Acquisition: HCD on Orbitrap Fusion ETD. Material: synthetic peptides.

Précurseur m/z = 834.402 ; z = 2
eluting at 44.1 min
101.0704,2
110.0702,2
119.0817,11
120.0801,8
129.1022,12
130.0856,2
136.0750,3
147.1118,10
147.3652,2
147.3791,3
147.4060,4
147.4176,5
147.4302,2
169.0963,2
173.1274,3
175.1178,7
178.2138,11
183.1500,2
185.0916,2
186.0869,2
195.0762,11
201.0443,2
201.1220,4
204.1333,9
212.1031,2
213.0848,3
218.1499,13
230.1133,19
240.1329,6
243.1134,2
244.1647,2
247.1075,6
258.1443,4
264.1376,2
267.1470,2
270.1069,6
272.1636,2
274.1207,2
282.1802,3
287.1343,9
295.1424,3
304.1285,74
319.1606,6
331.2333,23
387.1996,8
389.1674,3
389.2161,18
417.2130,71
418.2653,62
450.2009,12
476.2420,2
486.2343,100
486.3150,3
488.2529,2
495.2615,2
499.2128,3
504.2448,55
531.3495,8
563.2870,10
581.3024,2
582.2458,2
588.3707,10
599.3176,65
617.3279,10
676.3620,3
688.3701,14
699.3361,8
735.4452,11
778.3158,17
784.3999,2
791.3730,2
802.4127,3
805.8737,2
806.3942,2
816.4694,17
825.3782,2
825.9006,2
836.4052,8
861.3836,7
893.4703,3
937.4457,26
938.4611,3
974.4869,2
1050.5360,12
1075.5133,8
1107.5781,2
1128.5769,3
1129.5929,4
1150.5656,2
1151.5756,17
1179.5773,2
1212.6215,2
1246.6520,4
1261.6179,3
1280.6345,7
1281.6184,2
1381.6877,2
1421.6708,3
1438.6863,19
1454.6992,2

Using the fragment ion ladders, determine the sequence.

Neutral mass 1666.789 Da (precursor m/z 834.402, 2+).

Take water plus a proton (19.018) as the start and read the y series from the C-terminus:
y1 147.1118: +128.0940 = K
y2 204.1333: +57.0215 = G
y3 319.1606: +115.0273 = D
y4 450.2009: +131.0403 = M
y5 563.2870: +113.0861 = L/I
y6 676.3620: +113.0750 = L/I
y7 836.4052: +160.0432 = C(+57.02)
y8 937.4457: +101.0405 = T
y9 1050.5360: +113.0903 = L/I
y10 1151.5756: +101.0396 = T
y11 1280.6345: +129.0589 = E
y12 1381.6877: +101.0532 = T
Intact peptide (MH+) less the final y ion: 286.11 = residues left unassigned

Reading from the N-terminal end, the b series starts at a proton (1.007):
b2 230.1133: +229.1060 = a gap (could be Q + T, in either order)
b3 287.1343: +57.0210 = G

That gives (229.1060 Da)GTETLTC(cam)LLMDGK; these steps do not settle the rest. Any L could be I.

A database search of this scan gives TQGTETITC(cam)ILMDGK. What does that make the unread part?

TQ accounts for the 229.1060 gap (calc. 229.106).
Whole peptide: calculated 1666.791 Da, measured 1666.789.

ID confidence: 99%
Peak identities: y1 = 147.1118, y2 = 204.1333, y3 = 319.1606, y4 = 450.2009, y5 = 563.2870, y6 = 676.3620, y7 = 836.4052, y8 = 937.4457, y9 = 1050.5360, y10 = 1151.5756, y11 = 1280.6345, y12 = 1381.6877, y13 = 1438.6863, b2 = 230.1133, b3 = 287.1343, y1-H2O = 129.1022, y1-NH3 = 130.0856, y13-NH3 = 1421.6708, b2-H2O = 212.1031, b2-NH3 = 213.0848, b3-NH3 = 270.1069, b5-H2O = 499.2128, prec-NH3++ = 825.9006, imm. Q = 101.0704, y8 isotope = 938.4611, y11 isotope = 1281.6184